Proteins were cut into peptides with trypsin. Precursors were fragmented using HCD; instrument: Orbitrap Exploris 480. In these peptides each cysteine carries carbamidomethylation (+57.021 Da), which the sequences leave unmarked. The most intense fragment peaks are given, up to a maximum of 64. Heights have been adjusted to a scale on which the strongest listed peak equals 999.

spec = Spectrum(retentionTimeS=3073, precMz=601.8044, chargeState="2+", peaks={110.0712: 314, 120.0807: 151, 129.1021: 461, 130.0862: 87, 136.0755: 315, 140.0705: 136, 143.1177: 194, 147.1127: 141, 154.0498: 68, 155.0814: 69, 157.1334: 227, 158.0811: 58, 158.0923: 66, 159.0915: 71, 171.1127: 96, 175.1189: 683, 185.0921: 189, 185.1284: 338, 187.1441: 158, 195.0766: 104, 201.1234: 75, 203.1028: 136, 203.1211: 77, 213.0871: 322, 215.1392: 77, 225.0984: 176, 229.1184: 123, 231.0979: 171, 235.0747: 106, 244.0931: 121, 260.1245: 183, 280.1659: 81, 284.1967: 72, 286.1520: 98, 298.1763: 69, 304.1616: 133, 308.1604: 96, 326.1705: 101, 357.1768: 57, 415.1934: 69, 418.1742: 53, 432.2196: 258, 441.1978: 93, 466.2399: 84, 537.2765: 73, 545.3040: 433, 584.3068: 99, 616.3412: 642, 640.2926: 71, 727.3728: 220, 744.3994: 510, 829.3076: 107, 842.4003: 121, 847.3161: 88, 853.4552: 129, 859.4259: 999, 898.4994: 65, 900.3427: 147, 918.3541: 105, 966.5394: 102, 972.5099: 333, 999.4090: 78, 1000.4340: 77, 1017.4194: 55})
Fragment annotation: 175.1189 = y1 +R | 304.1616 = y2 +E | 432.2196 = y3 +Q | 545.3040 = y4 +L | 616.3412 = y5 +A | 744.3994 = y6 +Q | 859.4259 = y7 +D | 972.5099 = y8 +I | 231.0979 = b2 +ET | 158.0923 = y1-NH3 | 286.1520 = y2-H2O | 415.1934 = y3-NH3 | 727.3728 = y6-NH3 | 842.4003 = y7-NH3 | 213.0871 = b2-H2O | 326.1705 = b3-H2O | 441.1978 = b4-H2O | 640.2926 = b6-H2O | 203.1028 = a2 | 157.1334 = internal AL-CO | 185.1284 = internal AL | 187.1441 = internal TI-CO | 201.1234 = internal ID-CO | 215.1392 = internal TI | 229.1184 = internal ID | 244.0931 = internal DQ | 357.1768 = internal IDQ
Peptide: ETIDQALQER
Certainty: confident, 99%
Alternative assignments: -
Formula: C49H83N15O20; Matched intensity: 59%; Bonds covered: 8 of 9; Measured neutral mass: 1201.594 Da